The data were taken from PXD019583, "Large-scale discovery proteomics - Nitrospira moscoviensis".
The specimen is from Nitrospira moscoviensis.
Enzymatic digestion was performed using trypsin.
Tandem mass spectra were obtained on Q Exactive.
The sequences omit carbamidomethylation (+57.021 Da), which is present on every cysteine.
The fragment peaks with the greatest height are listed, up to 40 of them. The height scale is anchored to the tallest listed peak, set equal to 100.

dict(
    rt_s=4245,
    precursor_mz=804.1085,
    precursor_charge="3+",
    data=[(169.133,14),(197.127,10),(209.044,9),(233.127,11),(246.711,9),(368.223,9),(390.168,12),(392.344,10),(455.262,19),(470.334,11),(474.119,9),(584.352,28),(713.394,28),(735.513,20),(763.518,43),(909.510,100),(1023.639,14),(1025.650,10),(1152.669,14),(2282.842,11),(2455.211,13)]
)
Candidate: VALLRPIPYEM(ox)TTPVEGPVGVR 90%
Modified residues: oxidation on M11; Elemental formula: C109H180N28O31S; Calculated monoisotopic mass: 2409.3090 Da; Bonds covered: 6 of 21; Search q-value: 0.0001; Source protein: PilZ domain-containing protein (NITMOv2_3417, A0A0K2GG24); Organism: Nitrospira moscoviensis; Neutral mass: 2409.304 Da
Ion assignments:
  169.13 int(PV-CO)
  197.13 int(PV)
  390.17 int(PYE)
  455.26 y9^2+
  584.35 y6
  713.39 y7
  763.52 b7
  909.51 y9
  1023.64 b9
  1152.67 b10